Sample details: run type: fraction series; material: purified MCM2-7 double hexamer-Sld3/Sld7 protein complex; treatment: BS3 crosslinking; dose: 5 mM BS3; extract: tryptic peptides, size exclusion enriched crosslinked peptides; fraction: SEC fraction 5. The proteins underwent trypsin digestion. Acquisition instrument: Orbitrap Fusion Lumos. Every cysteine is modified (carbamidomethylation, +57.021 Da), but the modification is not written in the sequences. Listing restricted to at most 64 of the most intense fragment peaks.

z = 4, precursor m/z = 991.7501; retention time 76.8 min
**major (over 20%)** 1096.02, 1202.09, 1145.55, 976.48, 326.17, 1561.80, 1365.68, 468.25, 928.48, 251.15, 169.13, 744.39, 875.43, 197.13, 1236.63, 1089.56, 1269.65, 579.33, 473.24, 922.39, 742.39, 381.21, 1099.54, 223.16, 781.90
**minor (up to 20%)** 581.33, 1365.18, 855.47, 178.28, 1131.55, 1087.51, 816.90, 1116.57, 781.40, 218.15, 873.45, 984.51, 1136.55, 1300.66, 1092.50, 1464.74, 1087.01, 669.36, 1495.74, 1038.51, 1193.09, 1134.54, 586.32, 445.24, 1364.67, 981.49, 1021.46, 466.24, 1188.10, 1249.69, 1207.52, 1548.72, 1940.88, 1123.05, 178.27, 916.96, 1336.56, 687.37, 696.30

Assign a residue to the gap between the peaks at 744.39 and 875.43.
For a gap of 131.04, the match is methionine (M), with residue mass 131.04.

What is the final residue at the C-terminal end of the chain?
It is lysine (K).

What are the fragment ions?
169.13 internal PV-CO | 197.13 internal PV | 218.15 y2 | 223.16 a2 | 251.15 b2 | 326.17 internal PVE | 381.21 y3 | 466.24 b4 | 468.25 y4 | 473.24 internal PVEF | 579.33 b5 | 581.33 y5 | 586.32 internal PVEFL | 687.37 internal PVEFLT | 742.39 b6 | 744.39 y6 | 781.40 y13++ | 781.90 y13++ iso1 | 816.90 b13++ | 855.47 b7 | 873.45 b14++ | 875.43 y7 | 916.96 b15++ | 976.48 y8 | 984.51 b8 | 1038.51 b17++ | 1087.01 b18-H2O++ | 1087.51 b18-NH3++ | 1089.56 y9 | 1096.02 b18++ | 1099.54 b9 | 1136.55 b19-H2O++ | 1145.55 b19++ | 1193.09 b20-H2O++ | 1202.09 b20++ | 1236.63 y10 | 1269.65 b10 | 1364.67 b23++ | 1365.18 b23++ iso1 | 1365.68 y11 | 1464.74 y12 | 1495.74 b12 | 1561.80 y13

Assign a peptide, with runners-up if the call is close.
  HLTNLYLEDK[Acetyl]PEHISQDDVLPVEFLTMYISYAK - fairly high

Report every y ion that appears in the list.
y2, y3, y4, y5, y6, y7, y8, y9, y10, y11, y12 and y13.

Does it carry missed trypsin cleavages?
None present.

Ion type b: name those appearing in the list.
b2, b4, b5, b6, b7, b8, b9, b10, b12, b13, b14, b15, b17, b18, b19, b20 and b23.